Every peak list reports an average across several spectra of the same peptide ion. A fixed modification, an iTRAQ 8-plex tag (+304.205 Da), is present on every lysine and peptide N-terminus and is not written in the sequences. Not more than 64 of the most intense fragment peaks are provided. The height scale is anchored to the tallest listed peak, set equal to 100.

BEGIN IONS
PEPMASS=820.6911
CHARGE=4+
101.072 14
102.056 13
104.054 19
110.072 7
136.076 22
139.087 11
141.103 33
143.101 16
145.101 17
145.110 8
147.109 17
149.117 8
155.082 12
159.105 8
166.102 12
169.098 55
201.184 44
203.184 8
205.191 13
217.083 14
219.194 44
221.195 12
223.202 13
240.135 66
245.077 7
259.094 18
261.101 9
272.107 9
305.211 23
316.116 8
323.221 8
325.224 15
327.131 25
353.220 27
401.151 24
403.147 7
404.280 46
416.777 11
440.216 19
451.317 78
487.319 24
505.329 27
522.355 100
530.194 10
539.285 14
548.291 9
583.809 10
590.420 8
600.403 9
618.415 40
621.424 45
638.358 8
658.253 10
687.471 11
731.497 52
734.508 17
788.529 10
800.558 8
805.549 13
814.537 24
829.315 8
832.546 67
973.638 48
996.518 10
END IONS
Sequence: VTILTPGMDEQGNMSEEGIPAALVAK
Probability: 0.90
Modifications: only the fixed ones | Chemical formula: C128[13C]14H239N35[15N]2O46S2 | Intensity explained: 68% | Bonds covered: 11 of 25 | Protein's organism: Escherichia coli | Order taken from the database: P6-I19, P20-A21
Annotation: y1 = 451.32, y2 = 522.36, y3 = 621.42, y4 = 734.51, y5 = 805.55, y7 = 973.64, y7^2+ = 487.32, b1 = 404.28, b2 = 505.33, b3 = 618.42, b4 = 731.50, b5 = 832.55, b3-H2O = 600.40, b5-H2O = 814.54, a3 = 590.42, int(PA-CO) = 141.10, int(PG) = 155.08, int(PA) = 169.10, int(SE) = 217.08, int(PAA) = 240.14, int(DE) = 245.08, int(EE) = 259.09, int(EEG) = 316.12, int(IPAA) = 353.22, int(PGMD) = 401.15, int(SEEG) = 403.15, int(PGMDE) = 530.19, int(PGMDEQ) = 658.25, immonium Q = 101.07, immonium E = 102.06, immonium M = 104.05, intact tag = 305.21

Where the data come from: Sample source (organism): Escherichia coli. Fragment ions were generated by HCD.